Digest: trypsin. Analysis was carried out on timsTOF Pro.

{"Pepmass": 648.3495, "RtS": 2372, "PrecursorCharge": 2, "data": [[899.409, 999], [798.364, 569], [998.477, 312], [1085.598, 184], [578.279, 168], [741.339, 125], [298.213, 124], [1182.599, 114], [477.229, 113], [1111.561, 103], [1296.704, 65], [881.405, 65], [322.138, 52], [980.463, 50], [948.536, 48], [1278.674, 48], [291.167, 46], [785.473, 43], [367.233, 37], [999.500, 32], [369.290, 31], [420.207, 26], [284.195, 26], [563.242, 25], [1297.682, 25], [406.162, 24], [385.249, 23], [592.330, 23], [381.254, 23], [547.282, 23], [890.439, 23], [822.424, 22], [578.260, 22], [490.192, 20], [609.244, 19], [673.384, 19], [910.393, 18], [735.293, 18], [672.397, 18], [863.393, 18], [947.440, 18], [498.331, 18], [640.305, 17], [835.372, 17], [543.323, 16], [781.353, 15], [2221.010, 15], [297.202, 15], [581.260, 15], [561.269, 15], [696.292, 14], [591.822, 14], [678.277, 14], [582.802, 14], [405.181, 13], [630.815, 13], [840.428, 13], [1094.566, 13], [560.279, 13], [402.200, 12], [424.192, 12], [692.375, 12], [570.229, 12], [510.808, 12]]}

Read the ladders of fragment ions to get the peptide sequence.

The precursor appears at m/z 648.3495 with charge 2+; its neutral mass is 1294.684 Da.

y series, read from the C-terminus, beginning at water plus a proton (19.018):
y 291.167: +272.149 = residues not identified by this step
y 420.207: +129.040 = E
y 477.229: +57.022 = G
y 578.279: +101.050 = T
y 741.339: +163.060 = Y
y 798.364: +57.025 = G
y 899.409: +101.045 = T
y 998.477: +99.068 = V
y 1111.561: +113.084 = L/I
y 1182.599: +71.038 = A
Going from the last y ion to the whole peptide (MH+): 113.09 = L/I

b series | from N-terminus | start H+ (1.007):
b 298.213: +297.206 = residues not identified by this step
b 498.331: +200.118 = a gap that may be L/I + S, or T + V (this step gives no order)

These singly charged ions give only part of the sequence: LALVTGYTGE<gap 272.149>. L is written for L/I.

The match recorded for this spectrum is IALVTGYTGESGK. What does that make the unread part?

SGK weighs 272.148, for the gap of 272.149.
Peptide mass: 1294.677 Da (calculated).

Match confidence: 0.99
Assigned peaks: y3 (291.167), y4 (420.207), y5 (477.229), y6 (578.279), y7 (741.339), y8 (798.364), y9 (899.409), y10 (998.477), y11 (1111.561), y12 (1182.599), b3 (298.213), b5 (498.331), y4-H2O (402.200), y9-H2O (881.405), y10-H2O (980.463), y11-H2O++ (547.282), y12-H2O++ (582.802), internal ALV (284.195), internal TGY (322.138)